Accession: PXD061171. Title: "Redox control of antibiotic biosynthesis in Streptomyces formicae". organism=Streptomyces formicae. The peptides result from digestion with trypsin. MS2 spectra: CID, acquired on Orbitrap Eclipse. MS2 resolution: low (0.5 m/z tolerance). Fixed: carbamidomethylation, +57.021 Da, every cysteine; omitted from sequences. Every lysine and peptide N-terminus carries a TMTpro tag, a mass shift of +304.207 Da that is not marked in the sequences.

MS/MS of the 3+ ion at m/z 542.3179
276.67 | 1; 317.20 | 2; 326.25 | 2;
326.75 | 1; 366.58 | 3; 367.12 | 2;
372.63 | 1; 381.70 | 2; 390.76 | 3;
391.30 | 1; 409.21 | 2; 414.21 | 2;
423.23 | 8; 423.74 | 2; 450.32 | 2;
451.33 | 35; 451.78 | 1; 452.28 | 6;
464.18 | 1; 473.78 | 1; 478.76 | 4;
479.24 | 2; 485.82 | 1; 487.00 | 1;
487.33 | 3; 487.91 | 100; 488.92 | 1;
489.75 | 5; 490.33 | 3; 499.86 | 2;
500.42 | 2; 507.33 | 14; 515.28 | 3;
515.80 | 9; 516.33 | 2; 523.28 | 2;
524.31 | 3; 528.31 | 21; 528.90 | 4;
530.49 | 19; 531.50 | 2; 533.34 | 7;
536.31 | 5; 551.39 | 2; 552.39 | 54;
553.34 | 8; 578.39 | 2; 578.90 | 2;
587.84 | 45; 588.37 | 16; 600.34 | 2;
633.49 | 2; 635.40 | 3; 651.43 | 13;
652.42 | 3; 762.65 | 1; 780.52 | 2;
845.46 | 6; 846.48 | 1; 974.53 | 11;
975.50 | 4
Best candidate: TGDGPLEVTK, 99%
PTMs: only the fixed ones; Elemental formula: C59[13C]14H123N13[15N]4O23; Monoisotopic mass: 1623.9329 Da; Share of listed intensity explained: 71%; Bonds covered: 6 of 9
Ions assigned:
276.67 | 1 [n/a]; 317.20 | 2 [n/a]; 326.25 | 2 [y3^2+];
326.75 | 1 [n/a]; 366.58 | 3 [n/a]; 367.12 | 2 [n/a];
372.63 | 1 [n/a]; 381.70 | 2 [n/a]; 390.76 | 3 [y4^2+];
391.30 | 1 [n/a]; 409.21 | 2 [n/a]; 414.21 | 2 [b6-18^2+];
423.23 | 8 [b6^2+]; 423.74 | 2 [n/a]; 450.32 | 2 [n/a];
451.33 | 35 [y1]; 451.78 | 1 [n/a]; 452.28 | 6 [n/a];
464.18 | 1 [n/a]; 473.78 | 1 [n/a]; 478.76 | 4 [b7-18^2+];
479.24 | 2 [n/a]; 485.82 | 1 [n/a]; 487.00 | 1 [n/a];
487.33 | 3 [n/a]; 487.91 | 100 [b7^2+]; 488.92 | 1 [n/a];
489.75 | 5 [n/a]; 490.33 | 3 [n/a]; 499.86 | 2 [n/a];
500.42 | 2 [n/a]; 507.33 | 14 [n/a]; 515.28 | 3 [n/a];
515.80 | 9 [y7-17^2+ or y7-18^2+]; 516.33 | 2 [n/a]; 523.28 | 2 [n/a];
524.31 | 3 [y7^2+]; 528.31 | 21 [b8-18^2+]; 528.90 | 4 [n/a];
530.49 | 19 [n/a]; 531.50 | 2 [n/a]; 533.34 | 7 [n/a];
536.31 | 5 [n/a]; 551.39 | 2 [n/a]; 552.39 | 54 [y2];
553.34 | 8 [y2 M+1]; 578.39 | 2 [n/a]; 578.90 | 2 [n/a];
587.84 | 45 [b9^2+]; 588.37 | 16 [n/a]; 600.34 | 2 [n/a];
633.49 | 2 [y3-18]; 635.40 | 3 [b4]; 651.43 | 13 [y3];
652.42 | 3 [y3 M+1]; 762.65 | 1 [n/a]; 780.52 | 2 [n/a];
845.46 | 6 [b6]; 846.48 | 1 [b6 M+1]; 974.53 | 11 [b7];
975.50 | 4 [b7 M+1]